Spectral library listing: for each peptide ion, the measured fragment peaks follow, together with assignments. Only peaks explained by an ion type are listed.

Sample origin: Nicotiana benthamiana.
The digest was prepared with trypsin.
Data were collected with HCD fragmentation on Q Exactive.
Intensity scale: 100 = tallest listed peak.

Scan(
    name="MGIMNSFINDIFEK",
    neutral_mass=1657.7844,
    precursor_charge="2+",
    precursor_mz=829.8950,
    peakList=[(171.112,13,"int(GI)"),(189.069,66,"b2"),(228.133,19,"int(IN)"),(246.089,18,"int(MN)"),(258.144,20,"y2-H2O"),(274.157,19,"a3"),(302.153,100,"b3"),(343.160,20,"int(IND)"),(423.222,56,"y3"),(490.228,17,"int(FIND)"),(536.310,27,"y4"),(651.333,21,"y5"),(765.375,48,"y6"),(878.459,64,"y7"),(1025.527,54,"y8"),(1112.564,77,"y9"),(1226.601,83,"y10"),(1357.640,55,"y11")]
)
ID confidence: 99%

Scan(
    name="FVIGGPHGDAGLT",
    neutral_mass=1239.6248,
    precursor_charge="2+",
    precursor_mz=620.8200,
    peakList=[(215.138,9,"y2-H2O"),(219.149,100,"a2"),(228.134,9,"int(IGG)"),(247.143,49,"b2"),(880.429,8,"b9"),(881.412,36,"y10"),(994.492,51,"y11"),(1008.487,73,"b11"),(1093.572,19,"a12"),(1121.571,24,"b12")]
)
ID confidence: 99%

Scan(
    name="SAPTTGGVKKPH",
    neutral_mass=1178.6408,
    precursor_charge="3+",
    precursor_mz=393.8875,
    peakList=[(156.077,24,"y1"),(159.077,33,"b2"),(171.113,25,"int(PT-CO)"),(175.107,5,"int(TT-CO)"),(181.098,8,"int(PT-H2O)"),(199.108,17,"int(PT)"),(203.103,5,"int(TT)"),(235.119,13,"y2-H2O"),(253.130,33,"y2"),(257.198,9,"int(KK)"),(341.199,100,"y10³⁺"),(361.720,17,"y7²⁺"),(381.225,13,"y3"),(403.239,12,"y8-H2O²⁺"),(412.244,43,"y8²⁺"),(453.763,12,"y9-H2O²⁺"),(462.768,75,"y9²⁺"),(502.290,8,"y10-H2O²⁺"),(509.321,15,"y4"),(511.294,62,"y10²⁺"),(513.269,5,"int(PTTGGV)"),(665.412,6,"y6"),(722.432,23,"y7"),(823.480,23,"y8"),(924.528,12,"y9")]
)
ID confidence: 99%